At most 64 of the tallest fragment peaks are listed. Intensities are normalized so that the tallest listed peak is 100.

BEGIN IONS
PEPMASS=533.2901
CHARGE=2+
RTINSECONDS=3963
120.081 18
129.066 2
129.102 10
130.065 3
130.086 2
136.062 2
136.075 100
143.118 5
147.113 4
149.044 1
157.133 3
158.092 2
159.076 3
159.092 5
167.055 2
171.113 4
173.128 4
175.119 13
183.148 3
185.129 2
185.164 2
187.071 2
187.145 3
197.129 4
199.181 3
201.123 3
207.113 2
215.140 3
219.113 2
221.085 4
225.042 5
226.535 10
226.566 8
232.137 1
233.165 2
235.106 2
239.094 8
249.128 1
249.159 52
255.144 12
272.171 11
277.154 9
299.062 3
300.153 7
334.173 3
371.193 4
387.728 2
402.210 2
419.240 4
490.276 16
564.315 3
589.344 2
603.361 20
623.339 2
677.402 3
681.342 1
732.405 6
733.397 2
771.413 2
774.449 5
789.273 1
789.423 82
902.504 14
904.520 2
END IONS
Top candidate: YLGELAFPR
Estimated confidence: secure
Alternative assignments: -
Precursor mass error: +0.2 ppm | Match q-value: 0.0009 | Order not fixed by the main ion series: none
Assignments:
imm. F: 120.08
imm. Y: 136.08
internal LG-28: 143.12
internal LA-28: 157.13
y1-17: 158.09
internal GE-28: 159.08
internal LG: 171.11
y1: 175.12
internal LA: 185.13
internal GE: 187.07
internal AF: 219.11
a2: 249.16
y2-17: 255.14
y2: 272.17
b2: 277.15
internal LGE: 300.15
b3: 334.17
internal GELA: 371.19
y3-17: 402.21
y3: 419.24
y4: 490.28
y5: 603.36
y6: 732.41
y7-18: 771.41
y7: 789.42
y8: 902.50

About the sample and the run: Conditions of this sample: material: tomb wall material. The digesting enzyme was trypsin. Instrument and fragmentation method: Orbitrap Exploris 480, HCD.